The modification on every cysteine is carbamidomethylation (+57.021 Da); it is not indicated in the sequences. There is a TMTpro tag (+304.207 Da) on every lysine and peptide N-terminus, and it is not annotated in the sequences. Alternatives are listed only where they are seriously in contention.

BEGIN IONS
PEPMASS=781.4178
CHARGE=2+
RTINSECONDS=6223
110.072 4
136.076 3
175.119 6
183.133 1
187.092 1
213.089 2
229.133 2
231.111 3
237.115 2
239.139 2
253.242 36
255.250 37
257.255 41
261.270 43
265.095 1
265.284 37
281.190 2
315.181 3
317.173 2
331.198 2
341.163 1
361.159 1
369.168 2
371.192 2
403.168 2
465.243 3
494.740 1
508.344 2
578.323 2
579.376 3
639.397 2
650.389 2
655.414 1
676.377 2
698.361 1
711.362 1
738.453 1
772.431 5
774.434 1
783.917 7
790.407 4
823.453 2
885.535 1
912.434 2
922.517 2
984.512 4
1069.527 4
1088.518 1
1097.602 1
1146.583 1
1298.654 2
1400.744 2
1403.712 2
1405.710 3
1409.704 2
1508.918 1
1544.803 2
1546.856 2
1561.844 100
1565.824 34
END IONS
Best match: CLPDLNEIQR (65%); else none of these (35%)
What each peak is: 175.119 -> y1+, 772.431 -> y6+, 984.512 -> y8+, 1097.602 -> y9+, 465.243 -> b1+, 578.323 -> b2+, 790.407 -> b4+, 1146.583 -> b7+

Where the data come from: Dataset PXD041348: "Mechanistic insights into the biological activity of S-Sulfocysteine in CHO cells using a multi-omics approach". The sample was prepared from Cricetulus griseus. Sample conditions: run type: fraction series; strain: CHO-K1 GS; material: cells; extract: tryptic peptides, high pH reversed-phase fraction; fraction: fraction 2. Peptides were produced with trypsin as the protease. The mass spectrometer was timsTOF Pro.